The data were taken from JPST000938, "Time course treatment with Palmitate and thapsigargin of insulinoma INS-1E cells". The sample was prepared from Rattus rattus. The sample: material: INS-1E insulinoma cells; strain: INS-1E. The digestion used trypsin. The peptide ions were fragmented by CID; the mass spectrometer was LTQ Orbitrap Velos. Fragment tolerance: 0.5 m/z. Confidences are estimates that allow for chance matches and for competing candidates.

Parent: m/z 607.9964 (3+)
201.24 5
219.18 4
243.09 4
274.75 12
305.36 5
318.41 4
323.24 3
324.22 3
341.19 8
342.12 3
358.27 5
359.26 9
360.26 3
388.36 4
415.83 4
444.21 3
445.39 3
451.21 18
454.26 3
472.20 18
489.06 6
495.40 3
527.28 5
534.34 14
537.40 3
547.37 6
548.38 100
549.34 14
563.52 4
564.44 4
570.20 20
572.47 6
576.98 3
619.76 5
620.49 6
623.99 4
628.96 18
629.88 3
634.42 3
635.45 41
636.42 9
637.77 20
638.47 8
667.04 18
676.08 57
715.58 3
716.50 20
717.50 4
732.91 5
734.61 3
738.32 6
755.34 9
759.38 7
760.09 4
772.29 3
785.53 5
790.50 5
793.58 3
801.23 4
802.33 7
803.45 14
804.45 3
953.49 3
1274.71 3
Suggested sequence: [+42.0106]-AEDNPDAK[+304.2054]SPK[+304.2054], 99%
Chemical formula: C64[13C]14H128N20[15N]2O27; Calculated monoisotopic mass: 1820.9730 Da; Precursor mass error: -3.1 ppm; Explained intensity: 66%; Bonds covered: 7 of 10; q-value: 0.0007; Source protein: Regulatory factor X5 (Rfx5, A0ABK0L0N8); Stretches of unproven order: A1-E2, P5-D6, P10-K11
Assigned peaks:
201.24 5 none
219.18 4 none
243.09 4 b2
274.75 12 y2++
305.36 5 none
318.41 4 none
323.24 3 none
324.22 3 none
341.19 8 none
342.12 3 none
358.27 5 b3
359.26 9 none
360.26 3 none
388.36 4 none
415.83 4 none
444.21 3 a4
445.39 3 none
451.21 18 y1 or y7+++
454.26 3 b4-H2O
472.20 18 b4
489.06 6 none
495.40 3 none
527.28 5 none
534.34 14 y4++
537.40 3 none
547.37 6 none
548.38 100 y2
549.34 14 y2 isotope
563.52 4 none
564.44 4 none
570.20 20 y5++
572.47 6 none
576.98 3 none
619.76 5 none
620.49 6 none
623.99 4 none
628.96 18 b9-H2O++
629.88 3 none
634.42 3 none
635.45 41 y3
636.42 9 y3 isotope
637.77 20 b9++
638.47 8 none
667.04 18 y7-H2O++
676.08 57 y7++
715.58 3 none
716.50 20 none
717.50 4 none
732.91 5 y8++
734.61 3 none
738.32 6 b7-NH3
755.34 9 b7
759.38 7 none
760.09 4 none
772.29 3 none
785.53 5 none
790.50 5 y9++
793.58 3 none
801.23 4 none
802.33 7 none
803.45 14 none
804.45 3 none
953.49 3 none
1274.71 3 b9